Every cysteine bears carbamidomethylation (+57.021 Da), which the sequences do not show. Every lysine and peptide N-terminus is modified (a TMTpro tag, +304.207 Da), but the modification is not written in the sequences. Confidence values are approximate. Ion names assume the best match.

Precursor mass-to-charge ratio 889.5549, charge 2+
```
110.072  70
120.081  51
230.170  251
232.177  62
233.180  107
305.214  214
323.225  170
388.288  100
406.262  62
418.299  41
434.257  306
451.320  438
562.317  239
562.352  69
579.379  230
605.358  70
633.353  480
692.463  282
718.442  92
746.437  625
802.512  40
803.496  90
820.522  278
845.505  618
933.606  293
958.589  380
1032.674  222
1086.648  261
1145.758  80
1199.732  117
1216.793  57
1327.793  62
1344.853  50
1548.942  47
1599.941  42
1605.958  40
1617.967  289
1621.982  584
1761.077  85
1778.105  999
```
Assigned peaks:
mz,ion
451.320,y1
579.379,y2
692.463,y3
820.522,y4
933.606,y5
1032.674,y6
1145.758,y7
1216.793,y8
1344.853,y9
434.257,b1
562.317,b2
633.353,b3
746.437,b4
845.505,b5
958.589,b6
1086.648,b7
1199.732,b8
1327.793,b9
562.352,y2-NH3
802.512,y4-H2O
803.496,y4-NH3
406.262,a1
605.358,a3
718.442,a4
1778.105,parent
305.214,whole tag
Best hit: EQAIVIQLQK, 99%
PTMs: only the fixed ones
Chemical formula: C68[13C]14H142N16[15N]4O22
Protein: Myosin heavy chain, cardiac muscle isoform isoform X3 (LOC103050634, A0A9F2QWV4)
Protein's organism: Python bivittatus
Measured neutral mass: 1777.095 Da
Termini: one end was not made by the enzyme

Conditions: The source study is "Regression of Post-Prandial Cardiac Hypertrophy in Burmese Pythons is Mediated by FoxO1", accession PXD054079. The sample material stems from Python bivittatus. The sample: material: heart ventricle tissue; mixed: pooled feeding timepoints (TMT multiplex). The sample was digested using trypsin. Instrument used: Q Exactive HF-X. The peak lists were processed by MaxQuant, which moves fragments of known charge to their 1+ m/z.